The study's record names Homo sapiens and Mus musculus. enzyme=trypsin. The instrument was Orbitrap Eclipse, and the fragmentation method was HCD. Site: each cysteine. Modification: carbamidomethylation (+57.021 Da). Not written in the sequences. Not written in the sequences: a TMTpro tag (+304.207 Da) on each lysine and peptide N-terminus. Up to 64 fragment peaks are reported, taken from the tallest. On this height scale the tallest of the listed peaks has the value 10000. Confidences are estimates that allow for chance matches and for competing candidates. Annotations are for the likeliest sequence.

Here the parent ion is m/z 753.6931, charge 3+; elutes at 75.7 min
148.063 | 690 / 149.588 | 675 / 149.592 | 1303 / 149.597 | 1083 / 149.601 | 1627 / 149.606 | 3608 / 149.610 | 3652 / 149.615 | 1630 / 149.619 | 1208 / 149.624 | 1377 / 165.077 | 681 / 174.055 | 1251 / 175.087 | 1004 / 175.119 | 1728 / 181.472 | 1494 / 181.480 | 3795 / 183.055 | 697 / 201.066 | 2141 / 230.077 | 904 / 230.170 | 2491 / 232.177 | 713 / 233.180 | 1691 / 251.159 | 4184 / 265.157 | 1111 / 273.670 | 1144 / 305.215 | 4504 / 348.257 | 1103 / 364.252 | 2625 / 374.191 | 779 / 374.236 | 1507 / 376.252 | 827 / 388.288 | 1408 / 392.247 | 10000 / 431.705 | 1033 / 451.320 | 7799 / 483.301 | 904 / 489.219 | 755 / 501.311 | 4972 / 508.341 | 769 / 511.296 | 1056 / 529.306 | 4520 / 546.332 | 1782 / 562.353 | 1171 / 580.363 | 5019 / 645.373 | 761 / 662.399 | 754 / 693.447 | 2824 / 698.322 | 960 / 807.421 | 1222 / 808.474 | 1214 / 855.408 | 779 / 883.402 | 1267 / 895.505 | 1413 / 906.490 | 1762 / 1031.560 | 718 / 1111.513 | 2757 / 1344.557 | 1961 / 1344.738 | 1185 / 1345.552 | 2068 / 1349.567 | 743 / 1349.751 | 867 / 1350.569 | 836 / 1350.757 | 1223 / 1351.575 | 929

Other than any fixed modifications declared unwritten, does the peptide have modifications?
Yes, the following: dioxidation on W3.

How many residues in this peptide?
Residue count: 14.

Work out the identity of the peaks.
b2 2+	265.157
whole tag	305.215
a1	364.252
b3 2+	374.191
b1	392.247
b4 2+	431.705
y1	451.320
b5 2+	489.219
a2	501.311
b2-H2O	511.296
b2	529.306
y2-H2O	562.353
y2	580.363
y3	693.447
y4	808.474
y5	895.505

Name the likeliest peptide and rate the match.
SHW[Dioxidation]DDGTNDSDLEK [very likely, 90%]

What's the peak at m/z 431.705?
mz=431.705; ion=b4 2+; description=the first 4 residues (SHWD), charge 2+